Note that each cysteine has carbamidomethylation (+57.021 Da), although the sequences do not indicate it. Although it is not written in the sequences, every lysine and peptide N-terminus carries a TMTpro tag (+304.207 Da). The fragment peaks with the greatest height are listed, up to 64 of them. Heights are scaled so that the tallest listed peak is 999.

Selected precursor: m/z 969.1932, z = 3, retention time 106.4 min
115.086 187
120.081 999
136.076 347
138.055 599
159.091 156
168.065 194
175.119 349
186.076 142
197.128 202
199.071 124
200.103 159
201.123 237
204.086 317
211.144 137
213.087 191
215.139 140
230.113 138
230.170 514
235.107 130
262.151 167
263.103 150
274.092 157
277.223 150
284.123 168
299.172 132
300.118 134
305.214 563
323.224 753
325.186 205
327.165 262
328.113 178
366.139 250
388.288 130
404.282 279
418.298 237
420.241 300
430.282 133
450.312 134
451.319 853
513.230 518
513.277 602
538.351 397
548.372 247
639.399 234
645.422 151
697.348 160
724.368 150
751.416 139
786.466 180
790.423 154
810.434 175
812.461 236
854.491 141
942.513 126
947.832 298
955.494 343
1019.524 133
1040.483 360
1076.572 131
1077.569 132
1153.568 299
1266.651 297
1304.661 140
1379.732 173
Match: DYNLN(deam)DILLQLGIEEAFTSK (confidence 95%)
PTMs: deamidation on N5 | Molecular formula: C119[13C]14H211N25[15N]4O42 | Precursor error: -1.4 ppm | Share of listed intensity explained: 33% | Backbone bonds with an ion: 11 of 19 | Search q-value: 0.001 | Precursor neutral mass: 2904.558 Da
Peak labels:
120.081  Imm-F
136.076  Imm-Y
299.172  internal-QLG
305.214  intact tag
420.241  b(1)
451.319  y(1)
538.351  y(2)
639.399  y(3)
697.348  b(3)
786.466  y(4)
810.434  b(4)
1040.483  b(6)
1153.568  b(7)
1266.651  b(8)
1379.732  b(9)

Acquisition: The sample was sourced from Homo sapiens. Proteins were proteolysed with trypsin. Instrument: Orbitrap Exploris 480, HCD.